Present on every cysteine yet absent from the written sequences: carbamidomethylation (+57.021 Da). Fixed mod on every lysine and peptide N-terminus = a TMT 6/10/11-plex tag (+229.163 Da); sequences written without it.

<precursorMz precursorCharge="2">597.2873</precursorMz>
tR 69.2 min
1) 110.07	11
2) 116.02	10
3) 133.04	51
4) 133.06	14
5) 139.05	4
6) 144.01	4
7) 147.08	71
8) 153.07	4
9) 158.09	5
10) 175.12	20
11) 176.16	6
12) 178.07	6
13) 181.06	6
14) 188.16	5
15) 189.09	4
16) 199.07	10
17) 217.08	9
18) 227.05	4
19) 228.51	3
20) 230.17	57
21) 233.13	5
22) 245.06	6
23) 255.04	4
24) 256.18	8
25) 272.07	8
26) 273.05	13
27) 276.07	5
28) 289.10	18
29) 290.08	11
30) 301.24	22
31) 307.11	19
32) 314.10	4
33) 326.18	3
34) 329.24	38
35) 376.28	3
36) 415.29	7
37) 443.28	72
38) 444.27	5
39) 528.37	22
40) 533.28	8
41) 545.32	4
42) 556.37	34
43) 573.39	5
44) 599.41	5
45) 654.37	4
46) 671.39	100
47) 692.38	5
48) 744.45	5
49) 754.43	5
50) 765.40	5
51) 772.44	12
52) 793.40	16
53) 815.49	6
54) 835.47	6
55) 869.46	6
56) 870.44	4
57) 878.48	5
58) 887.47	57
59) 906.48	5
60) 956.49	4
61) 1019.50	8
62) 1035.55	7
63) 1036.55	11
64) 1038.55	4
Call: VNLDTDCQ
ID confidence: confident, 99%
Modified residues: only the fixed ones
Elemental formula: C45[13C]4H81N12[15N]O19S
Error: +0.3 ppm
Bond coverage: 7 of 7
Taxon: Saccharomyces cerevisiae
Specificity: one end was not made by the enzyme
Peak identities: {"y(1)": 147.08, "y(2)": 307.11, "b(1)": 329.24, "b(2)": 443.28, "b(3)": 556.37, "b(4)": 671.39, "b(5)": 772.44, "b(6)": 887.47, "y(2)-H2O": 289.10, "y(2)-NH3": 290.08, "b(4)-NH3": 654.37, "b(5)-H2O": 754.43, "b(6)-H2O": 869.46, "b(6)-NH3": 870.44, "a(1)": 301.24, "a(2)": 415.29, "a(3)": 528.37, "a(5)": 744.45, "int(DT-CO)": 189.09, "int(DT-H2O)": 199.07, "int(DT)": 217.08, "int(DC)": 276.07, "immonium C(cam)": 133.04, "tag ion": 230.17}

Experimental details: This sample is of Saccharomyces cerevisiae origin. Recorded for this sample: strain: BY4743 (diploid); material: isolated nuclei. The peptides come from proteins digested with trypsin. Instrument of acquisition: Q Exactive.